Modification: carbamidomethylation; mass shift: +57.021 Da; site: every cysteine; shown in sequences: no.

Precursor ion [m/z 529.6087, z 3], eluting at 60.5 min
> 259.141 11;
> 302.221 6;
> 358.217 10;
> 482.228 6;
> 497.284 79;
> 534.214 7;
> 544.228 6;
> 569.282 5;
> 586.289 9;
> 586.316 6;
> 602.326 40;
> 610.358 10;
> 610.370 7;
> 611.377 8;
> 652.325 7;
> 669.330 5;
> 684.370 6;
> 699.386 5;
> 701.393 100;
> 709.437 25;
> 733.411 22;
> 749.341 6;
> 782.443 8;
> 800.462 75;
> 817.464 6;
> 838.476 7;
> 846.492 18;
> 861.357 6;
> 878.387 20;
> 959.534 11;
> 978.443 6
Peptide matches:
1. YSAEINAEVIPQPR | 90%
Mods: none
Elemental formula: C70H111N19O23
Precursor error: -3.6 ppm
Share of listed intensity explained: 27%
Cleavages seen: 4 of 13
Residues the ladder does not order: Y1-A7, P11-R14
Labelled peaks:
y4: 497.284
y5: 610.370
y6: 709.437
y7: 838.476
b7: 749.341
b8: 878.387
b8-NH3: 861.357

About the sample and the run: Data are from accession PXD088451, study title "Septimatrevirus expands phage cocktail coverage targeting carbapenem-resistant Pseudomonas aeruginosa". Cleaved with trypsin. Instrument = timsTOF HT.